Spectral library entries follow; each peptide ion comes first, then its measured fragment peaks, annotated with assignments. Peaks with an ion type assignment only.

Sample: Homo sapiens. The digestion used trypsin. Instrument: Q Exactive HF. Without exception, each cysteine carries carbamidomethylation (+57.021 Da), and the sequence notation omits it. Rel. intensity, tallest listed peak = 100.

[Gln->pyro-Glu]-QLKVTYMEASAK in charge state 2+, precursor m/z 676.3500
#1 129.102 | 100 [y1-H2O+]
#2 130.086 | 8 [y1-NH3+]
#3 136.075 | 12 [immonium Y]
#4 147.112 | 12 [y1+]
#5 218.151 | 6 [y2+]
#6 305.183 | 7 [y3+]
#7 424.291 | 6 [a4+]
#8 452.283 | 23 [b4+]
#9 636.301 | 8 [y6+]
#10 799.369 | 6 [y7+]
#11 900.406 | 32 [y8+]
Estimated confidence: very high, 99%